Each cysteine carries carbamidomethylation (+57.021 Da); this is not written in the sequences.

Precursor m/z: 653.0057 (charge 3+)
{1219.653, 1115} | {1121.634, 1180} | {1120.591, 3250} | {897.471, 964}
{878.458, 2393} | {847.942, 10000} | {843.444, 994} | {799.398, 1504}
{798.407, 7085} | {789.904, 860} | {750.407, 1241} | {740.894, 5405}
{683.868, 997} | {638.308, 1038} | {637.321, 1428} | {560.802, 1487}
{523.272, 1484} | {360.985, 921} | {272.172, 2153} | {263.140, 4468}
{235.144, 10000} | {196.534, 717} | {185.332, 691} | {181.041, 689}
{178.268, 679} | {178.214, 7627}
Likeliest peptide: YVVDGGFVK(+114.04)QLNHNPR
Probability: 99%
Calculated mass: 1955.9966 Da
Error: -0.7 ppm
Backbone bonds with an ion: 12 of 15
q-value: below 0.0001
From protein: Probable ATP-dependent RNA helicase DHX40 (DHX40, Q8IX18)
Residues: 359-374
Organism: Homo sapiens
Measured neutral mass: 1955.995 Da
Residues whose order the peaks leave open: H13-N14, P15-R16
Peak labels: [(235.144, "a2"), (263.140, "b2"), (272.172, "y2"), (523.272, "y4"), (560.802, "y8++"), (637.321, "y5"), (683.868, "y10++"), (740.894, "y12++"), (750.407, "y6"), (789.904, "y13-NH3++"), (798.407, "y13++"), (847.942, "y14++"), (878.458, "y7"), (897.471, "y15++"), (1120.591, "y8"), (1219.653, "y9")]

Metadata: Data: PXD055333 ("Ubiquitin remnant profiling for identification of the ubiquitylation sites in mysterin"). Species of origin: Homo sapiens. Experimental condition: strain: HEK293T; material: cells; genotype: mysterin RING finger mutant (H4014N) overexpression; extract: K-ε-GG ubiquitin remnant peptide enrichment. Peptides were generated by digestion with trypsin. The spectra come from Orbitrap Fusion Lumos, and fragmentation was by HCD.